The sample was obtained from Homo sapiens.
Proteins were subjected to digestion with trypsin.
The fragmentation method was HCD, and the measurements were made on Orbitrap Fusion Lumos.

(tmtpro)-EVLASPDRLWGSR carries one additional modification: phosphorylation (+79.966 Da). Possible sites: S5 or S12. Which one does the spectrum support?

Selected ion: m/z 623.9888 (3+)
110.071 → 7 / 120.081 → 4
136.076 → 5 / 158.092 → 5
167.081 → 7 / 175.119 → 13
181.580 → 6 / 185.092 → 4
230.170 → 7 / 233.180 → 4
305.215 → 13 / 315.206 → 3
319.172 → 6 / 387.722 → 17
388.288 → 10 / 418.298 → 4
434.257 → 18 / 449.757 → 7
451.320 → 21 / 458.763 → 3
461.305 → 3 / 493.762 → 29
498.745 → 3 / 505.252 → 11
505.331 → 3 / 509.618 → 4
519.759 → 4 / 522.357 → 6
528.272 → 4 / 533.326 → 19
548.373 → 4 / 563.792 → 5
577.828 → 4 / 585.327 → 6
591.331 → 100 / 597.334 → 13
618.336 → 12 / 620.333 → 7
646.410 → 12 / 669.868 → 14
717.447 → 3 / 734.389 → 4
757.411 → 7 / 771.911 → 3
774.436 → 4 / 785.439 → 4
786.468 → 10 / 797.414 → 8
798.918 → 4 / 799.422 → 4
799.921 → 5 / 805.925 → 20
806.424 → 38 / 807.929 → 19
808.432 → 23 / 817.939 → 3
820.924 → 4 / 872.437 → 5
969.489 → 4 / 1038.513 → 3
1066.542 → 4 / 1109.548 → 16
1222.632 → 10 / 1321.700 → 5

Site = S5; peptide = (tmtpro)-EVLAS(ph)PDRLWGSR. Compatible with y6^2 at 387.722, y8^2 at 493.762 and y5 at 618.336: S5. Not compatible: S12.

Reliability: 0.99
Fragment matches:
- 175.12: y1
- 319.17: y3
- 505.25: y4
- 618.34: y5
- 774.44: y6
- 387.72: y6^2
- 493.76: y8^2
- 434.26: b1
- 533.33: b2
- 646.41: b3
- 717.45: b4
- 158.09: y1-17
- 757.41: y6-17
- 872.44: y7-17
- 969.49: y8-17
- 528.27: y9-98^2
- 563.79: y10-98^2
- 620.33: y11-98^2
- 669.87: y12-98^2
- 786.47: b5-98
- 577.83: b8-98^2
- 505.33: a2
- 591.33: parent-98^3
- 305.22: whole tag